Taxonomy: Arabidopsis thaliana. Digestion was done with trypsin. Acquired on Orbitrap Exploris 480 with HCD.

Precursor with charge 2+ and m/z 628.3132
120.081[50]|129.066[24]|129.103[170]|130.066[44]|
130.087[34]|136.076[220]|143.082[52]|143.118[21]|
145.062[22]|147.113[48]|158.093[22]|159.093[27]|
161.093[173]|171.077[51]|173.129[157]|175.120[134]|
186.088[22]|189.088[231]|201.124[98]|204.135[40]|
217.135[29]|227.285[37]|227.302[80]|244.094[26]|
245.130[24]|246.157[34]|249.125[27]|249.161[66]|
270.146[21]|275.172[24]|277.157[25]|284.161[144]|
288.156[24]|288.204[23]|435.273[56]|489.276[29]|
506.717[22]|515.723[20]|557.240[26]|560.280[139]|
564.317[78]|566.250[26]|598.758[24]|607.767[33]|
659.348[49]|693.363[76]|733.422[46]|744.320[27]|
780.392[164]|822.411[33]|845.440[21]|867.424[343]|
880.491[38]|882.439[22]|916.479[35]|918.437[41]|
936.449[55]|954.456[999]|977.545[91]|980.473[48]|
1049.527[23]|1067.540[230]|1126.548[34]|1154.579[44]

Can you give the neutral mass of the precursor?
Multiplying (m/z − 1.00728) by 2 gives a neutral mass of 1254.612 Da.

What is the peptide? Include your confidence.
TSISSSEEFLR
Probability: 0.99

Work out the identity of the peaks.
120.081 = imm. F, 158.093 = y1-NH3, 161.093 = a2, 171.077 = b2-H2O, 173.129 = internal-SI-CO, 175.120 = y1, 189.088 = b2, 201.124 = internal-SI, 270.146 = internal-SIS-H2O, 284.161 = b3-H2O, 288.156 = internal-SIS, 288.204 = y2, 435.273 = y3, 564.317 = y4, 693.363 = y5, 780.392 = y6, 867.424 = y7, 936.449 = y8-H2O, 954.456 = y8, 1049.527 = y9-H2O, 1067.540 = y9, 1154.579 = y10